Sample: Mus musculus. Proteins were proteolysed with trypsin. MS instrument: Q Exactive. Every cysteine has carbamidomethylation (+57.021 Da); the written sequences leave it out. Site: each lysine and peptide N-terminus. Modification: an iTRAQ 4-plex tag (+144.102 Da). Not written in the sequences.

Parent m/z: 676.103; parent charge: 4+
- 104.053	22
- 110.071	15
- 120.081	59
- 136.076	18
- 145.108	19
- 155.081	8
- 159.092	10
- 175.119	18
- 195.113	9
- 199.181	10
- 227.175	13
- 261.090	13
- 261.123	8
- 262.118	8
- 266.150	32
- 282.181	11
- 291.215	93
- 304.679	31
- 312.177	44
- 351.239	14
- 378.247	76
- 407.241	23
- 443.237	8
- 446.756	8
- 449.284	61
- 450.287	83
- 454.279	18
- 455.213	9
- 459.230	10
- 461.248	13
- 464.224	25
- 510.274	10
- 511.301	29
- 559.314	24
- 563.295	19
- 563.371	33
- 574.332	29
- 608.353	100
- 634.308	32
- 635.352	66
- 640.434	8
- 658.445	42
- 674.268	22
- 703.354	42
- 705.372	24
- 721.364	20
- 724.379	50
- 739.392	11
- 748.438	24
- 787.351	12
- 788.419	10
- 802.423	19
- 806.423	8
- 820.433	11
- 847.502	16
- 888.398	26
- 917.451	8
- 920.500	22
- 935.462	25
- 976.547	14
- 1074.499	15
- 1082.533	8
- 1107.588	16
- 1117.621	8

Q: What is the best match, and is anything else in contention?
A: SAGTLMTEFNAAFVPPALMPGYK, 99%

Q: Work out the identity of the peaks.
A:
104.053  imm. M
120.081  imm. F
136.076  imm. Y
145.108  whole tag
266.150  internal-PPA
282.181  internal-PAL
291.215  y1
304.679  y4(2+)
443.237  b4-H2O
454.279  y2
461.248  b4
510.274  internal-PPALM
511.301  y3
559.314  y9(2+)
574.332  b5
608.353  y4
705.372  b6
739.392  y5
806.423  b7
917.451  b8-H2O
935.462  b8
1082.533  b9
1117.621  y9

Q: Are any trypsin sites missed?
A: None present.

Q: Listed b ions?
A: b4, b5, b6, b7, b8 and b9.